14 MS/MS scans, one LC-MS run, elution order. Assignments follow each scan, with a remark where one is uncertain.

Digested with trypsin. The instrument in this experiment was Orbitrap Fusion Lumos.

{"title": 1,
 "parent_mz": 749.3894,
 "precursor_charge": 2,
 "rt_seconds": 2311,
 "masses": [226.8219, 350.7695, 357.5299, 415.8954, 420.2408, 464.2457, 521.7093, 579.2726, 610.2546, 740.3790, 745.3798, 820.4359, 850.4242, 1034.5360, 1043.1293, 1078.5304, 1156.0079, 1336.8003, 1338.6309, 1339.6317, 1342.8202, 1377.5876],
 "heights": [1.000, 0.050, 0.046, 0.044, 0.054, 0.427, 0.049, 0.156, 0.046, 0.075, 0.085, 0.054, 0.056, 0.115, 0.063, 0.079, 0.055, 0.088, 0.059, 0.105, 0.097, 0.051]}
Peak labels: 464.2457 is y4, 579.2726 is y5, 1034.5360 is b7, 1078.5304 is y10, 740.3790 is precursor-H2O²⁺, 850.4242 is y8, 420.2408 is b1, 820.4359 is b5
Shortlist: {"(tmtpro)-DVETAVN(deam)STTR": "high"}
Molecular formula: C55[13C]7H105N15[15N]2O25
From protein: Dihydroorotase (pyrC, Q6MJT0)
Location: 216-226

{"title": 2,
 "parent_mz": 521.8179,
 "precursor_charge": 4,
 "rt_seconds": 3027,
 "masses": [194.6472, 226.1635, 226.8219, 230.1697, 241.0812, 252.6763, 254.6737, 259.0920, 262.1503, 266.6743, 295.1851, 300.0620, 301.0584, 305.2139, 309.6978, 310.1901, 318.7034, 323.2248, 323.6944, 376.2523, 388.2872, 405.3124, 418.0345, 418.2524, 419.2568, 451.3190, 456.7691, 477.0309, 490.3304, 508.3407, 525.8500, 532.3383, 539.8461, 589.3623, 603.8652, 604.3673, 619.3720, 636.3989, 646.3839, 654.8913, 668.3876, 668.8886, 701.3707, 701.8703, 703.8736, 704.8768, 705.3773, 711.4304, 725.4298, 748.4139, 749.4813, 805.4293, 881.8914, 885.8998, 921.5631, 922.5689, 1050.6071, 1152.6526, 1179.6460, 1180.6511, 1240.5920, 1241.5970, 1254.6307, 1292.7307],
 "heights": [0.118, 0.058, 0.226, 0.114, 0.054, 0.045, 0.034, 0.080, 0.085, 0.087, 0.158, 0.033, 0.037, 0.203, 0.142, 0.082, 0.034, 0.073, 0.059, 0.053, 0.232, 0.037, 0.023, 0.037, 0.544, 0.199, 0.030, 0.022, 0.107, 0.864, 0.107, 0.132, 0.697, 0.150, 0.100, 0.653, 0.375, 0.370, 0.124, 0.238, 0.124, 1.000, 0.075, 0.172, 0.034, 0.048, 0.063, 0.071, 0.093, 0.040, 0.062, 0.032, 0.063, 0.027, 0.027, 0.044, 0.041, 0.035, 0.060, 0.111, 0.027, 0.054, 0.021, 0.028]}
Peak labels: 508.3407 is y2, 419.2568 is b1, 619.3720 is y4-NH3, 636.3989 is y4, 305.2139 is whole tag, 451.3190 is y1, 532.3383 is b2, 490.3304 is y2-H2O, 310.1901 is y4-NH3²⁺, 749.4813 is y5, 226.1635 is y1²⁺, 254.6737 is y2²⁺, 318.7034 is y4²⁺
Shortlist: {"(tmtpro)-NLMTTITGVVLAGGK(tmtpro) with an M+1 precursor": "medium"}

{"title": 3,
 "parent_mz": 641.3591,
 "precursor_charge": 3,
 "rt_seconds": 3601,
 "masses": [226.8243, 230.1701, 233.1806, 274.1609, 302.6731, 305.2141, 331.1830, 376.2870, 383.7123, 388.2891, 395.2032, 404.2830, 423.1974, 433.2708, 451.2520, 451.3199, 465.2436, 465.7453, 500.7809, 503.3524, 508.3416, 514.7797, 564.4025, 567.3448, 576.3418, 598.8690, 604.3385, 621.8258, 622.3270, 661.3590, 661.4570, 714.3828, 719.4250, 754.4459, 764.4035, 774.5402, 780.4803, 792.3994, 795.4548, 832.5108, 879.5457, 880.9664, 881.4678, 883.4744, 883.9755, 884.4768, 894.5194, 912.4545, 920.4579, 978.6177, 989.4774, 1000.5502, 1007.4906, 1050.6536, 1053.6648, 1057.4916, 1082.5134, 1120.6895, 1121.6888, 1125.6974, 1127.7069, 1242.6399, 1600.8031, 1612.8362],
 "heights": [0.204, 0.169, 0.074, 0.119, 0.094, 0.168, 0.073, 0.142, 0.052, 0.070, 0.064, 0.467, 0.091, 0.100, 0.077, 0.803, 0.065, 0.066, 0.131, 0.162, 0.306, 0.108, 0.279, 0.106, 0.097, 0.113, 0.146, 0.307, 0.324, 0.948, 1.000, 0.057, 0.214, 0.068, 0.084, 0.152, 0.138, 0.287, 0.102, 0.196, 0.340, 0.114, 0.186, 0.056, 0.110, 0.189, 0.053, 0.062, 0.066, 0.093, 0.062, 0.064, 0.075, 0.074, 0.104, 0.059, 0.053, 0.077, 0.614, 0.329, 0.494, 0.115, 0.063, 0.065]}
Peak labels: 451.3199 is y1, 622.3270 is b7²⁺ iso1, 621.8258 is b7²⁺, 508.3416 is y2, 305.2141 is whole tag, 1242.6399 is b7, 514.7797 is b5²⁺, 795.4548 is y5, 576.3418 is b2, 465.7453 is b4²⁺ iso1, 465.2436 is b4²⁺, 912.4545 is b4-NH3, 894.5194 is y6, 383.7123 is b3²⁺
Shortlist: {"(tmtpro)-RDW(kyn)YVVDATGK(tmtpro)": "fairly high"}
Molecular formula: C74[13C]14H138N18[15N]4O25

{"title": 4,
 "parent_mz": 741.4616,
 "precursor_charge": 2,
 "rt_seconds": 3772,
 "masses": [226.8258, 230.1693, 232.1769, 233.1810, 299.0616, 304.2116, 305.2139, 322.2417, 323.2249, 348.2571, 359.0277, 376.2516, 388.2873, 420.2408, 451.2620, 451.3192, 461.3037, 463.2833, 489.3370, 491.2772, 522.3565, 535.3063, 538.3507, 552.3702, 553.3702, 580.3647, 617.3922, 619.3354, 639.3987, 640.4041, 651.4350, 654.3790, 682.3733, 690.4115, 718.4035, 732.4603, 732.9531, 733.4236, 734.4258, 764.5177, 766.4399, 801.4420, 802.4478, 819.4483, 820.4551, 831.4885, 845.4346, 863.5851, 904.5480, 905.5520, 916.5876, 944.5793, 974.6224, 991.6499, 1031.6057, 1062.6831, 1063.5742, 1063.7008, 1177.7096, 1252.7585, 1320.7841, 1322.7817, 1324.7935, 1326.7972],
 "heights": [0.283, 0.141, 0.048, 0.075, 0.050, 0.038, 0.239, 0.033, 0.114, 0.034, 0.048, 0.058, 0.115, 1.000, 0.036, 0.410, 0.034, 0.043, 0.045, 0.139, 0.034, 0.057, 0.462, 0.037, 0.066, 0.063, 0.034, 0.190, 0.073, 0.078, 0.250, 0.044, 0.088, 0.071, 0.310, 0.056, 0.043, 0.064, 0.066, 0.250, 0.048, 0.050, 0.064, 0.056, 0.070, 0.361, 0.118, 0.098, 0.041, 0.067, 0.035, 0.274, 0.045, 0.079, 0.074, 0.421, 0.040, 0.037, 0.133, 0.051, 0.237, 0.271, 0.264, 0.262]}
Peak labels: 420.2408 is b1, 538.3507 is y2, 1062.6831 is y7, 451.3192 is y1, 831.4885 is b5, 718.4035 is b4, 944.5793 is b6, 651.4350 is y3, 764.5177 is y4, 305.2139 is whole tag, 619.3354 is b3, 491.2772 is b2, 863.5851 is y5, 991.6499 is y6, 1031.6057 is b7, 690.4115 is a4, 732.4603 is precursor-H2O²⁺, 974.6224 is y6-NH3, 463.2833 is a2, 732.9531 is precursor-NH3²⁺
Shortlist: {"(tmtpro)-N(deam)AQVLISK(tmtpro)": "high"}
Molecular formula: C54[13C]14H118N12[15N]4O19
From protein: Porin (Bd0425, Q6MQN6)
Location: 61-68

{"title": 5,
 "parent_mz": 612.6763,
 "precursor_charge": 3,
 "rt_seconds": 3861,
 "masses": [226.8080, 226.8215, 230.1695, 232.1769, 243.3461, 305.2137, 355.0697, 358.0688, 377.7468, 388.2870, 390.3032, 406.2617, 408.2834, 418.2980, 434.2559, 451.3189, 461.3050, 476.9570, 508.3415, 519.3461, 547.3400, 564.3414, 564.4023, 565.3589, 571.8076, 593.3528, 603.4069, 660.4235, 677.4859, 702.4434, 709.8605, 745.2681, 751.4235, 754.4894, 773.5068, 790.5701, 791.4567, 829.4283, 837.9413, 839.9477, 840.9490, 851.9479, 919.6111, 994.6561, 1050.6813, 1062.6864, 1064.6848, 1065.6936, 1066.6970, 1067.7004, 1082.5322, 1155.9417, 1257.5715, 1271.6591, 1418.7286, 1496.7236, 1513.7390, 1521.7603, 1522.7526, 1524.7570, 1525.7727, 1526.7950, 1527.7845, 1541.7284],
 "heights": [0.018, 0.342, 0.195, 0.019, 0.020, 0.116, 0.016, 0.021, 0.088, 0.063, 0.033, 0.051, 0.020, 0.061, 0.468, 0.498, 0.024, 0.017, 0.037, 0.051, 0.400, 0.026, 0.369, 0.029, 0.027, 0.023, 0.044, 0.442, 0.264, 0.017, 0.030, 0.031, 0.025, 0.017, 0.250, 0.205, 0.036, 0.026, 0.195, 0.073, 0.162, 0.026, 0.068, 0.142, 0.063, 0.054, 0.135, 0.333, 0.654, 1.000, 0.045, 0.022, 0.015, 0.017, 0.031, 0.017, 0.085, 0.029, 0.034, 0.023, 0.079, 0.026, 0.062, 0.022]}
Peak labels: 305.2137 is whole tag, 377.7468 is y3²⁺, 418.2980 is b1, 1082.5322 is b7, 390.3032 is a1, 1418.7286 is y9, 709.8605 is y9²⁺, 565.3589 is b2, 571.8076 is y7²⁺, 751.4235 is b4, 754.4894 is y3, 1271.6591 is y8
Shortlist: {"(tmtpro)-LFEGSEN(deam)FK(tmtpro)R": "low"}

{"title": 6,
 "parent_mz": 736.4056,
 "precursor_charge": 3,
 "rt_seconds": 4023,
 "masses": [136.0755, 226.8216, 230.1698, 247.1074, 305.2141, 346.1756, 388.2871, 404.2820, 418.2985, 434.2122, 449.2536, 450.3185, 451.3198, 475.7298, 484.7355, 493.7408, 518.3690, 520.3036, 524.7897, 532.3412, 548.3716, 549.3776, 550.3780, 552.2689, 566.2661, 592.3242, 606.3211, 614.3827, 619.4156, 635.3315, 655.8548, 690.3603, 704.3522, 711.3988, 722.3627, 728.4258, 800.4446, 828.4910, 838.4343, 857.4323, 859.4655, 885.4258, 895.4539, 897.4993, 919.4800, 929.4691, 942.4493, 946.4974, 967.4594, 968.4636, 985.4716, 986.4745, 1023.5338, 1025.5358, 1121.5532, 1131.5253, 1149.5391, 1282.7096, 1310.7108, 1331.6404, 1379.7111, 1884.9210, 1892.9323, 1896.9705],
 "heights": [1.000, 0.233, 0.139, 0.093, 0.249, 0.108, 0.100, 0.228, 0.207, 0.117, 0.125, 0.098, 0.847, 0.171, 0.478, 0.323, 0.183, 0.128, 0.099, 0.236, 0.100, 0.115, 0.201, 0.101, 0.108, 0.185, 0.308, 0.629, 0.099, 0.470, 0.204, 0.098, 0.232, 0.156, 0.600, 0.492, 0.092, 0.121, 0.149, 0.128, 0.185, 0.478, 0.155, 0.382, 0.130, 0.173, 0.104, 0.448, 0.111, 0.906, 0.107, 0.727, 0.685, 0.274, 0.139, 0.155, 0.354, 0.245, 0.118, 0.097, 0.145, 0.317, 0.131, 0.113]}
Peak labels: none
Shortlist: not identified

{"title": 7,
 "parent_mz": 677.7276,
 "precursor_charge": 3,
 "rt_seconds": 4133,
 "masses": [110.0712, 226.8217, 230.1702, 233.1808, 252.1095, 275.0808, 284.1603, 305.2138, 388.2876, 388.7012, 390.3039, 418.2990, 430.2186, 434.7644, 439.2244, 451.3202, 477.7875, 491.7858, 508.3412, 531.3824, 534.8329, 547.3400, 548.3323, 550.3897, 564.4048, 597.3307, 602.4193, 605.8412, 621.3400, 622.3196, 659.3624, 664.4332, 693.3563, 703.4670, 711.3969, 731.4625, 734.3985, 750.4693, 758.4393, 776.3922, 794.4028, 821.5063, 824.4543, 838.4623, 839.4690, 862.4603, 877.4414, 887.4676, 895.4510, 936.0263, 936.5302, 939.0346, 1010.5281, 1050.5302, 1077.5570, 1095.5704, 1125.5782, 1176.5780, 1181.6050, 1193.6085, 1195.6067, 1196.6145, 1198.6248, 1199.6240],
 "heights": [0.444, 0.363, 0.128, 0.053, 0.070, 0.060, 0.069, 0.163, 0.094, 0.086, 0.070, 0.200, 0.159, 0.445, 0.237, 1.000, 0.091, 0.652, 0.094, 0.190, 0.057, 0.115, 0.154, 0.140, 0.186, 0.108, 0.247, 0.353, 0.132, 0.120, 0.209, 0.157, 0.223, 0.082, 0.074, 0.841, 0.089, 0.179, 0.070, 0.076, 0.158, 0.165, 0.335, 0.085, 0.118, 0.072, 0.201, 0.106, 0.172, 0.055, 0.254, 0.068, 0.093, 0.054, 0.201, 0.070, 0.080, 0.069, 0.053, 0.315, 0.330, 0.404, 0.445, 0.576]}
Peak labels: 451.3202 is y1, 731.4625 is b4, 491.7858 is b6²⁺, 434.7644 is b5²⁺, 110.0712 is immonium H, 605.8412 is b8²⁺, 936.5302 is y6, 602.4193 is b3, 418.2990 is b1, 531.3824 is b2, 564.4048 is y2, 750.4693 is y4, 821.5063 is y5, 305.2138 is whole tag, 548.3323 is b7²⁺, 597.3307 is b8-NH3²⁺, 734.3985 is b11²⁺, 703.4670 is a4, 390.3039 is a1, 252.1095 is internal HN
Shortlist: {"(tmtpro)-LLAEHNLDAS(fo)AIK(tmtpro)": "fairly high"}
Molecular formula: C78[13C]14H153N19[15N]4O27

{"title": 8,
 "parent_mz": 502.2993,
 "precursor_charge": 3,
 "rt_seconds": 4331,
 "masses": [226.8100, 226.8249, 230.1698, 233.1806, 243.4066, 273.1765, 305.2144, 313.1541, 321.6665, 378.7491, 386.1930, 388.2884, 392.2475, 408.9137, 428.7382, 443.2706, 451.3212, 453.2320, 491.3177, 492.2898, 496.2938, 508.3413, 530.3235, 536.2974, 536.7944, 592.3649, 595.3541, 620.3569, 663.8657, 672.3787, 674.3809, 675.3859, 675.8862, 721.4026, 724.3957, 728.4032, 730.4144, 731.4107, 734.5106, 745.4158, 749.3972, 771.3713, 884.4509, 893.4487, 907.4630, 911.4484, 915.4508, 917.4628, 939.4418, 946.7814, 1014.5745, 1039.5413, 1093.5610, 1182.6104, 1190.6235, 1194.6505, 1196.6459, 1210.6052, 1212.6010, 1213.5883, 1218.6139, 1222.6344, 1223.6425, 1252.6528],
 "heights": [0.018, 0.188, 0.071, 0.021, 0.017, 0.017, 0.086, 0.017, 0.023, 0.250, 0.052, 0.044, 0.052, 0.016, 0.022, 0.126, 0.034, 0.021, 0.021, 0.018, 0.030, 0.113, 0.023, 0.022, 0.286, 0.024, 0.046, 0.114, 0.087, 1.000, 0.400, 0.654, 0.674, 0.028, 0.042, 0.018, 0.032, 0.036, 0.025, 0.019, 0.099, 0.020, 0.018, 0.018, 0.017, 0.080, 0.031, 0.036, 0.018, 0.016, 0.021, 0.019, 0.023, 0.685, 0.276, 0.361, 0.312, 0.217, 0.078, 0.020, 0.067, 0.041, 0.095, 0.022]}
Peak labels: 443.2706 is y5²⁺, 620.3569 is b3, 508.3413 is y2, 305.2144 is whole tag, 392.2475 is b1, 451.3212 is y1, 496.2938 is precursor-H2O³⁺, 734.5106 is y4, 592.3649 is a3, 1014.5745 is y6, 491.3177 is b2, 771.3713 is b4
Shortlist: {"(tmtpro)-SVEEILGK(tmtpro) plus a sodium ion in place of a proton (+21.982 Da), site not determined": "low"}

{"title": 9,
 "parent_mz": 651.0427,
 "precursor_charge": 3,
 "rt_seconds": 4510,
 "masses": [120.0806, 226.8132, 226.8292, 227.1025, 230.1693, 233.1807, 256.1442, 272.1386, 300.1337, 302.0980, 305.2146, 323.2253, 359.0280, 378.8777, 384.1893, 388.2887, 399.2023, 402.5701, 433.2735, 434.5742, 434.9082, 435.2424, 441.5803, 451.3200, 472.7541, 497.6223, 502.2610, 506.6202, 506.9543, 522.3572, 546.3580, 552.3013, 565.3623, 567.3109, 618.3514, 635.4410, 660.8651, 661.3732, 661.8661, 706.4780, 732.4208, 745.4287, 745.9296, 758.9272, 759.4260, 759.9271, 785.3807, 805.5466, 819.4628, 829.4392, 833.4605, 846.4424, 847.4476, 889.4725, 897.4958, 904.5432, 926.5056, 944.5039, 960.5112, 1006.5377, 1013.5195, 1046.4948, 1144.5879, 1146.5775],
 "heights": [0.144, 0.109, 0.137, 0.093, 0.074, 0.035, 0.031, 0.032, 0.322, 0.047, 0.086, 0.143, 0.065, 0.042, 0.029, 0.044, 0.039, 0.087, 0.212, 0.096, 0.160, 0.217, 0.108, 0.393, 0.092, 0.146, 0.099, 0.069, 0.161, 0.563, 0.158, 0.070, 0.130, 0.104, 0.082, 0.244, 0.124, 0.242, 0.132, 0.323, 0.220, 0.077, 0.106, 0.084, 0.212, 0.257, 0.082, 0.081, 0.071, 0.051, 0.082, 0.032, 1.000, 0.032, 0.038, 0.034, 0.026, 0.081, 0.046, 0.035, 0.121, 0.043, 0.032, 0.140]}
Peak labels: 847.4476 is b5, 522.3572 is y2, 451.3200 is y1, 706.4780 is y4, 300.1337 is internal PW(ox), 759.9271 is y11²⁺, 635.4410 is y3, 732.4208 is b4, 433.2735 is b1, 506.9543 is y11³⁺, 546.3580 is b2, 1146.5775 is b7, 305.2146 is whole tag, 944.5039 is b6, 805.5466 is y5, 829.4392 is b5-H2O, 302.0980 is internal GED, 399.2023 is internal PW(ox)V, 272.1386 is internal PW(ox)-CO
Shortlist: {"(tmtpro)-QLGEDPW(ox)VAIAK(tmtpro)": "medium"}

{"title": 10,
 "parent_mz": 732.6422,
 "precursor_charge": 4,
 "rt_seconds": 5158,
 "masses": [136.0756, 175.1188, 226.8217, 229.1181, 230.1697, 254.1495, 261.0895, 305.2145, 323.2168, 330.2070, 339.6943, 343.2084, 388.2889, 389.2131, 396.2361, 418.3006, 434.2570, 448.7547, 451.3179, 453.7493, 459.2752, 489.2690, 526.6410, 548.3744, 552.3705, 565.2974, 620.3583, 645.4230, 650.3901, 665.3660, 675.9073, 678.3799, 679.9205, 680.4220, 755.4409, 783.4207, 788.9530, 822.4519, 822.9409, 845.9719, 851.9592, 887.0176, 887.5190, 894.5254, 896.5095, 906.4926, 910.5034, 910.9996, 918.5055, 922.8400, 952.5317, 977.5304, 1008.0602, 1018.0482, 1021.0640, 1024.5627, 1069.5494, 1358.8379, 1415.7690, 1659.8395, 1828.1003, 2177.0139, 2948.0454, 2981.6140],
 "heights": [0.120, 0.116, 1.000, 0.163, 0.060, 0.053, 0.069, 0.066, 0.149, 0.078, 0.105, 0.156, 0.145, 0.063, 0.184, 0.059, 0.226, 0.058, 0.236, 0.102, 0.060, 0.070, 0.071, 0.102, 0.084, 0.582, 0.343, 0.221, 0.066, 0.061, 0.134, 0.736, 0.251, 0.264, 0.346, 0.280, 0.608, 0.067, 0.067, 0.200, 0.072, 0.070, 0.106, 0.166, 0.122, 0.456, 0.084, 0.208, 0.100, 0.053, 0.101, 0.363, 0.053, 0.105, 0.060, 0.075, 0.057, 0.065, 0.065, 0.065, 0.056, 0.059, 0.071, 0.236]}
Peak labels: 678.3799 is b3, 788.9530 is y10²⁺, 565.2974 is b2, 906.4926 is b5, 977.5304 is b6, 755.4409 is y6, 434.2570 is b1, 845.9719 is y11²⁺, 675.9073 is y8²⁺, 136.0756 is immonium Y, 175.1188 is y1, 918.5055 is y7, 910.5034 is y12²⁺, 305.2145 is whole tag, 650.3901 is a3
Shortlist: {"(tmtpro)-EMLLDAMENPEK(tmtpro)YPQLT(fo)IR": "fairly high"}
Molecular formula: C117[13C]14H213N27[15N]4O39S2

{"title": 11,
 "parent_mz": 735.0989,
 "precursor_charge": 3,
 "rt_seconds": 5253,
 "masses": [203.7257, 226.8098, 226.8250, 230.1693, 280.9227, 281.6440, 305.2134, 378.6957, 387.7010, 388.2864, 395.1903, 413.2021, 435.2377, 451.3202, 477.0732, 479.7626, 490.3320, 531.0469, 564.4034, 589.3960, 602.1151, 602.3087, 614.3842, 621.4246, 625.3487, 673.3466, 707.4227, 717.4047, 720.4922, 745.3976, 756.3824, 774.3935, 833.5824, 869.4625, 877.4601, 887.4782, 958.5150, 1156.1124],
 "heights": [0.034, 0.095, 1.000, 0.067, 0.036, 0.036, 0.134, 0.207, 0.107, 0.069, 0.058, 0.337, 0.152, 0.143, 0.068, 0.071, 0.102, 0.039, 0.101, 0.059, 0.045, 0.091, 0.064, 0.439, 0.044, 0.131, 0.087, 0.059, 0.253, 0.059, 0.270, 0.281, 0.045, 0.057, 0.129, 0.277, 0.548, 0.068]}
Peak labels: 958.5150 is b7, 621.4246 is y3, 413.2021 is internal PSLD, 774.3935 is b5, 887.4782 is b6, 756.3824 is b5-H2O, 720.4922 is y4, 305.2134 is whole tag, 673.3466 is b4, 490.3320 is internal GK(tmtpro), 564.4034 is y2, 602.3087 is b3, 614.3842 is y9-H2O²⁺, 589.3960 is internal VGK(tmtpro), 869.4625 is b6-H2O, 833.5824 is y5
Shortlist: {"(tmtpro)-E(-h2o)GEATLAPSLDLVGK(tmtpro)I": "low", "(tmtpro)-EGE(-h2o)ATLAPSLDLVGK(tmtpro)I": "low"}

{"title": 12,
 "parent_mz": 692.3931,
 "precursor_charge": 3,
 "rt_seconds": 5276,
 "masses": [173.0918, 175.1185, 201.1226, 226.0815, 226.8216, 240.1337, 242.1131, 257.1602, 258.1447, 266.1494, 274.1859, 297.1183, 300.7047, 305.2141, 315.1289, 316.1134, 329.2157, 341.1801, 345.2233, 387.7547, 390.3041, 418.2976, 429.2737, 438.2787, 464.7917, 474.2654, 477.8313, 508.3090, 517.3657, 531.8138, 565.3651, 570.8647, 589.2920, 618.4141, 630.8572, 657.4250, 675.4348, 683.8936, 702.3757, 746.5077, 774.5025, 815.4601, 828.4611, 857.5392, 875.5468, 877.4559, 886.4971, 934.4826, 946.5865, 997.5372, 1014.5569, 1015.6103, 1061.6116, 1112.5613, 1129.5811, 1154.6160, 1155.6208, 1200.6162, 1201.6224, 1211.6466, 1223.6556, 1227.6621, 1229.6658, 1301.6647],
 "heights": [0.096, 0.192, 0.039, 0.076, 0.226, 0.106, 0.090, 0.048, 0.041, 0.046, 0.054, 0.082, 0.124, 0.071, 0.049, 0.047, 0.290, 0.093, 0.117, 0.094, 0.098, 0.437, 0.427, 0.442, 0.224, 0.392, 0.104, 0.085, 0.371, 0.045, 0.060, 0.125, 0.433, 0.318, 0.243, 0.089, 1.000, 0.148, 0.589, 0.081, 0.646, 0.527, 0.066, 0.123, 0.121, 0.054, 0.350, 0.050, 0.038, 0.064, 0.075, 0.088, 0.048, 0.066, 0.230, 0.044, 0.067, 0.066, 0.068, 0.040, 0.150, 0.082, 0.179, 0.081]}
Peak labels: 675.4348 is b4, 774.5025 is b5, 702.3757 is y6, 815.4601 is y7, 418.2976 is b1, 589.2920 is y5, 474.2654 is y4, 517.3657 is b2, 886.4971 is y8, 618.4141 is b3, 1129.5811 is y10, 175.1185 is y1, 857.5392 is b6-H2O, 875.5468 is b6, 345.2233 is y3, 240.1337 is internal VTG-H2O, 390.3041 is a1, 173.0918 is internal TA, 657.4250 is b4-H2O, 297.1183 is internal AS(fo)Q-H2O, 1301.6647 is y12, 746.5077 is a5, 1014.5569 is y9, 305.2141 is whole tag, 1201.6224 is y11 iso1, 1200.6162 is y11, 1112.5613 is y10-NH3, 997.5372 is y9-NH3, 274.1859 is y2, 315.1289 is internal AS(fo)Q, 257.1602 is y2-NH3, 1061.6116 is b8, 316.1134 is internal DEA, 258.1447 is internal VTG, 201.1226 is internal VT, 946.5865 is b7
Shortlist: {"(tmtpro)-IVTGVTAS(fo)QALLDEAVR": "fairly high"}
Molecular formula: C84[13C]7H156N22[15N]2O30

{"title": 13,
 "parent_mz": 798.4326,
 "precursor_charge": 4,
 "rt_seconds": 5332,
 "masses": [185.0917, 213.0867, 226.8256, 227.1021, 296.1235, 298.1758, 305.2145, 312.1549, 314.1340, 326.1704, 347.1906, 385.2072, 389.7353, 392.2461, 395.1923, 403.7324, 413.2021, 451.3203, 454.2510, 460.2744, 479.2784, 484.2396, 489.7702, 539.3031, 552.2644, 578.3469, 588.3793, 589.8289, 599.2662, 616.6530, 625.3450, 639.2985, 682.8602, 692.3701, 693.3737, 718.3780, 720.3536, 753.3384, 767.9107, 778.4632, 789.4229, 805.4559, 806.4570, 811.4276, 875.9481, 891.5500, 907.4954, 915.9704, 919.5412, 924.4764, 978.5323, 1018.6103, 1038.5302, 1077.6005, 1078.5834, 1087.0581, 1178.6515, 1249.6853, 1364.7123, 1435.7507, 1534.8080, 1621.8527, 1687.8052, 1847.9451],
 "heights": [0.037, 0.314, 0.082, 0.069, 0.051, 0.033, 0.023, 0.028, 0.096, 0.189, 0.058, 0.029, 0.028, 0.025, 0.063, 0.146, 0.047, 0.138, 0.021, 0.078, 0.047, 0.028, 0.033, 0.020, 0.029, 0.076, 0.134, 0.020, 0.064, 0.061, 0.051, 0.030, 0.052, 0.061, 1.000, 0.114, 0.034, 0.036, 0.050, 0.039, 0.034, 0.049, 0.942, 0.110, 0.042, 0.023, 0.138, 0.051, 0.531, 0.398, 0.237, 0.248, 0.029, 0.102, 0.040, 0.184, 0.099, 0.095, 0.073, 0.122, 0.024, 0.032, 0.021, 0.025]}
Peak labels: none
Shortlist: no confident match

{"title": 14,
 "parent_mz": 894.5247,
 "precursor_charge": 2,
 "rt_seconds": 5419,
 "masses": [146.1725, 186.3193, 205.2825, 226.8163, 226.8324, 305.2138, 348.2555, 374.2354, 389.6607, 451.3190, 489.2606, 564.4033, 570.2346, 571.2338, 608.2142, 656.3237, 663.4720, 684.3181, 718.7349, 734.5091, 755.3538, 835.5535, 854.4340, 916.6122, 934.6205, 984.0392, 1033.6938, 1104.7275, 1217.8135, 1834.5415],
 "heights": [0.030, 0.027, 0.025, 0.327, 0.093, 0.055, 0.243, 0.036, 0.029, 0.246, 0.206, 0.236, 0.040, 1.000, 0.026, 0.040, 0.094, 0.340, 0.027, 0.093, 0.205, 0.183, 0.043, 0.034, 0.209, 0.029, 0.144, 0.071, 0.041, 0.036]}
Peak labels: 571.2338 is b2, 684.3181 is b3, 451.3190 is y1, 564.4033 is y2, 934.6205 is y6, 755.3538 is b4, 835.5535 is y5, 1033.6938 is y7, 663.4720 is y3, 734.5091 is y4, 1104.7275 is y8, 305.2138 is whole tag, 1217.8135 is y9, 656.3237 is a3, 916.6122 is y6-H2O
Shortlist: {"(tmtpro)-C(triox)DLAVVTAVLK(tmtpro)": "medium", "(tmtpro)-C(triox)DLAVVTAVIK(tmtpro)": "very low"}